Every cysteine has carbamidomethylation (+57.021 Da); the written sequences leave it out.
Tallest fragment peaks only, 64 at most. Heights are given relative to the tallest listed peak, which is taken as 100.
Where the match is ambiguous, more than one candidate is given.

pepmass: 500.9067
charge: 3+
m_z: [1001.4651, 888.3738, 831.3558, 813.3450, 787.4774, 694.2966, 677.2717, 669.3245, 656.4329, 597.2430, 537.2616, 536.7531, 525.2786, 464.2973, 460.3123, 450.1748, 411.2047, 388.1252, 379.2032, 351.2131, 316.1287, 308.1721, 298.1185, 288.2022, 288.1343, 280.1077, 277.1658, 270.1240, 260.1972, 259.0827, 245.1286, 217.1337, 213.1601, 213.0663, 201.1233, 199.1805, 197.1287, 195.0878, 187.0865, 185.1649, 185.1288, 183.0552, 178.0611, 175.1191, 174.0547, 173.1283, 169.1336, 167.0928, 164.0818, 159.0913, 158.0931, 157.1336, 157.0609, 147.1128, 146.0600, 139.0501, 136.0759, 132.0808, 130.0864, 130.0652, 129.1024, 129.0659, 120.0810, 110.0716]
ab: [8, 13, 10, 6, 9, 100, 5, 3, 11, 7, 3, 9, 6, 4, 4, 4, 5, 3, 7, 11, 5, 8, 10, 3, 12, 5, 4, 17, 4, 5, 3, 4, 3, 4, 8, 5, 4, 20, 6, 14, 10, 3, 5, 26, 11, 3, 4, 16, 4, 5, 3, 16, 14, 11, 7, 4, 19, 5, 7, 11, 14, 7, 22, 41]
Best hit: EWIALGHPFCDR 0.99
PTMs: only the fixed ones; Calculated monoisotopic mass: 1499.6980 Da; Precursor mass error: +0.2 ppm; Explained intensity: 57%; Residues whose order the peaks leave open: E1-W2, C10-D11
Peak identities:
ion	m/z
imm H	110.0716
imm F	120.0810
int. IA-CO	157.1336
y1-NH3	158.0931
imm W	159.0913
int. GH-CO	167.0928
y1	175.1191
int. IA	185.1288
int. GH	195.0878
int. PF-CO	217.1337
int. PF	245.1286
a2	288.1343
b2-H2O	298.1185
int. LGH	308.1721
b2	316.1287
b3-H2O	411.2047
y3	450.1748
y9²⁺	536.7531
y4	597.2430
y5-NH3	677.2717
y5	694.2966
y6-H2O	813.3450
y6	831.3558
y7	888.3738
y8	1001.4651

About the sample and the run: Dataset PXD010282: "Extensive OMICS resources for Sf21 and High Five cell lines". Species in the dataset: Spodoptera frugiperda and Trichoplusia ni. Proteins were cut into peptides with trypsin. Processing: isotope clusters collapsed and converted to charge 1; other peaks left as measured.